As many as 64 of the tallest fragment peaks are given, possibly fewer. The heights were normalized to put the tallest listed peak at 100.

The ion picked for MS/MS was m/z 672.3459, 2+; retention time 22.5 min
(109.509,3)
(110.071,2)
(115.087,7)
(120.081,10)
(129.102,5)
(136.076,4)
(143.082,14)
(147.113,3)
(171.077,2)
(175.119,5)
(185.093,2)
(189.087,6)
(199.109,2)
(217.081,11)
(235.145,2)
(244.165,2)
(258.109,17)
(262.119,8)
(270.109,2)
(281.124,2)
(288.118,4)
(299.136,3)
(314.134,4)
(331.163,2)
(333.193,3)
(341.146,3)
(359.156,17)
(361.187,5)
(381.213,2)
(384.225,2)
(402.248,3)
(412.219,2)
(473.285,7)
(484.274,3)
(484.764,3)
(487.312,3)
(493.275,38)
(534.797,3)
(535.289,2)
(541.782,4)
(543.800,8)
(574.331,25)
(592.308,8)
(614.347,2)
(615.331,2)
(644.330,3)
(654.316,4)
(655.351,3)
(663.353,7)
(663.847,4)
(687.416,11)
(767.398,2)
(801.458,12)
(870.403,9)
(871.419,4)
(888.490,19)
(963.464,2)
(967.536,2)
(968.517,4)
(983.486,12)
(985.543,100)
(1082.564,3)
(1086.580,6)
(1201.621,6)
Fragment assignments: 175.12 [y1 +R], 402.25 [y3 +NL], 473.29 [y4 +A], 574.33 [y5 +T], 687.42 [y6 +L], 801.46 [y7 +N], 888.49 [y8 +S], 985.54 [y9 +P], 493.28 [y9++], 543.80 [y10++ +T], 1201.62 [y11 +D], 143.08 [b2 +AA], 258.11 [b3 +D], 359.16 [b4 +T], 871.42 [b9], 967.54 [y9-H2O], 968.52 [y9-NH3], 484.27 [y9-H2O++], 484.76 [y9-NH3++], 534.80 [y10-H2O++], 535.29 [y10-NH3++], 592.31 [y11-H2O++], 341.15 [b4-H2O], 115.09 [a2], 331.16 [a4], 185.09 [internal PS], 189.09 [internal DT-CO], 199.11 [internal TP], 217.08 [internal DT], 270.11 [internal ADT-H2O], 281.12 [internal PSN-H2O], 288.12 [internal ADT], 299.14 [internal PSN], 314.13 [internal DTP], 412.22 [internal PSNL]
Call: AADTPSNLTANLR 90%
PTMs: none
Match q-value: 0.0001
Protein match: ABC transporter related (Amuc_0003, B2UL61)
Residues: 211-223
Neutral mass: 1342.677 Da
Residues the ladder does not order: N11-L12

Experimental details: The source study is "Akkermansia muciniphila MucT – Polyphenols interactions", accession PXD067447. Species: Akkermansia muciniphila ATCC BAA-835. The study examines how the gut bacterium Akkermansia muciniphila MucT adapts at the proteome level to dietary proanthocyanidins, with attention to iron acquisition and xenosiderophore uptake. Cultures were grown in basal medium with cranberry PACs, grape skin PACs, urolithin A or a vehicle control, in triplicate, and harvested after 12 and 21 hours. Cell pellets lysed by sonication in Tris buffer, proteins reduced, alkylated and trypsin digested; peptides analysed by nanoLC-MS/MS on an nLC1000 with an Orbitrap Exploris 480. The sample: strain: MucT (ATCC BAA-835); material: cells; medium: basal medium; treatment: vehicle control; time: 21 h. Protease for the digest: trypsin. Mass spectrometer Orbitrap Exploris 480, fragmentation HCD.